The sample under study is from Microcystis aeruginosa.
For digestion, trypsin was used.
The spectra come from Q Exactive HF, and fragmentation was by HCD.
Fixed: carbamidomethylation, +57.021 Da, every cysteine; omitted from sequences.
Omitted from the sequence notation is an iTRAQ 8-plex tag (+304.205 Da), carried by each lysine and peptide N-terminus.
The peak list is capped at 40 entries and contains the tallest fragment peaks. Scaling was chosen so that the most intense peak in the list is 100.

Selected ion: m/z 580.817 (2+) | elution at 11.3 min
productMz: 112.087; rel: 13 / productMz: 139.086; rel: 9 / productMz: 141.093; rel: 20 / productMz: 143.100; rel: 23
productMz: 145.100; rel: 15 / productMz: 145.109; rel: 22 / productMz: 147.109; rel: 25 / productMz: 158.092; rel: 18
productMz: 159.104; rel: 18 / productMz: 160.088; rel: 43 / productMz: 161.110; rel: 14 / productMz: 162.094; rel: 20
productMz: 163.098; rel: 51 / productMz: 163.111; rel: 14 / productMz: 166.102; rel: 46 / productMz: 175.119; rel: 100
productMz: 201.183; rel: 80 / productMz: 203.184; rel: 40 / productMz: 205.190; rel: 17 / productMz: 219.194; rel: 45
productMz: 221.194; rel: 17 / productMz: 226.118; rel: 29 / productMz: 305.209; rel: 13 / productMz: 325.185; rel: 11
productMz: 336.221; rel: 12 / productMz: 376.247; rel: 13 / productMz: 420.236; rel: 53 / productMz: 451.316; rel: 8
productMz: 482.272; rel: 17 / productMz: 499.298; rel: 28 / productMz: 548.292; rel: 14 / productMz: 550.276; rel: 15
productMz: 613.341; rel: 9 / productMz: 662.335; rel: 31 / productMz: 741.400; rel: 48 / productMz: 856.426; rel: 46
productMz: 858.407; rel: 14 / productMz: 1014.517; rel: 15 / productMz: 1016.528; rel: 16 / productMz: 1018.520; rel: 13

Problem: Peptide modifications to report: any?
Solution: Nope.

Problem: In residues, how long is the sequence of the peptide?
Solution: The peptide has 7 residues.

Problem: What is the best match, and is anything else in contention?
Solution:
  DQNPQVR, highly likely, 90%

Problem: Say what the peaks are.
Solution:
175.119: y1
420.236: b1
741.400: y6
662.335: b3
499.298: y4
158.092: y1-NH3
482.272: y4-NH3
548.292: b2
112.087: R-NH3 immonium
325.185: int. PQV
613.341: y5

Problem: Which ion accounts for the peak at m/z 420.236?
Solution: The peak at m/z 420.236 is assigned to b1, which represents the first residue (D), charge 1+.

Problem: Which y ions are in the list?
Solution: y1, y4, y5 and y6.

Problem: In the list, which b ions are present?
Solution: b1, b2 and b3.